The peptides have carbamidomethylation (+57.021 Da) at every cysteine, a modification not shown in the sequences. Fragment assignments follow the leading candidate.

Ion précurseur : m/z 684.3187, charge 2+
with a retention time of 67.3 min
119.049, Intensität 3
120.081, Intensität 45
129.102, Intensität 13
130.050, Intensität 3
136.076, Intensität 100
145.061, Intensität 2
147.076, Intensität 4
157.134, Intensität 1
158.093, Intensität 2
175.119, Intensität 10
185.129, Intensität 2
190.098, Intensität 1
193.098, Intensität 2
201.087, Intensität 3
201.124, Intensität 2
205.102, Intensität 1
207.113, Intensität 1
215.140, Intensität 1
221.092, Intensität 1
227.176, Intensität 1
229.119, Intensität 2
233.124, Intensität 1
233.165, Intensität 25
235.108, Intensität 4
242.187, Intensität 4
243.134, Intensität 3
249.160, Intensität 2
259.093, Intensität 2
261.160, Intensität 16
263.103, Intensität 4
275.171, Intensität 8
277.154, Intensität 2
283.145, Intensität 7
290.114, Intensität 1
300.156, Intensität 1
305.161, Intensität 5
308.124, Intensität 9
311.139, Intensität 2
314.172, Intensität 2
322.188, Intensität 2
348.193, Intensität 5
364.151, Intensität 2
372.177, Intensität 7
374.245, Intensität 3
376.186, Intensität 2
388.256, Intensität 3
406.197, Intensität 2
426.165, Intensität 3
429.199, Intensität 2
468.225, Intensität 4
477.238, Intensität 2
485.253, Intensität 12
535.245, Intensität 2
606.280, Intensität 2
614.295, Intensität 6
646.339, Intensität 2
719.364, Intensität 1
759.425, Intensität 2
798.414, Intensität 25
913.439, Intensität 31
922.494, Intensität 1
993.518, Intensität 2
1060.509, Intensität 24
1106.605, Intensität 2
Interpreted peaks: 175.119 -> y1, 322.188 -> y2, 485.253 -> y3, 614.295 -> y4, 798.414 -> y6, 913.439 -> y7, 1060.509 -> y8, 145.061 -> b2, 308.124 -> b3, 158.093 -> y1-NH3, 305.161 -> y2-NH3, 468.225 -> y3-NH3, 290.114 -> b3-H2O, 157.134 -> int IA-CO, 185.129 -> int IA, 193.098 -> int GY-CO, 201.087 -> int AE, 201.124 -> int DI-CO, 221.092 -> int GY, 229.119 -> int DI, 235.108 -> int FD-CO, 263.103 -> int FD, 283.145 -> int YF-CO, 300.156 -> int DIA, 311.139 -> int YF, 314.172 -> int IAE, 364.151 -> int AEY, 376.186 -> int FDI, 426.165 -> int YFD, 429.199 -> int DIAE, 477.238 -> int IAEY, 120.081 -> imm F, 136.076 -> imm Y
Best hit: SGYFDIAEYFR 99%
Calculated monoisotopic mass: 1366.6194 Da
Error: +2.5 ppm
Explained intensity: 72%
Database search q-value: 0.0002
Order not shown by the fragments: S1-G2, I6-A7
Probably co-isolated: FLLAYLEELKQ (2+, m/z 683.89): 147.076 -> y1, 261.160 -> b2, 275.171 -> y2, 374.245 -> b3, 388.256 -> y3, 646.339 -> y5, 759.425 -> y6, 922.494 -> y7, 1106.605 -> y9

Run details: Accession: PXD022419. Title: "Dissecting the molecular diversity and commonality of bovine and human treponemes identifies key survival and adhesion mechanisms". Recorded for this sample: organism: Treponema pedis; material: cell pellet. The proteins were cleaved with trypsin. The instrument used was Q Exactive.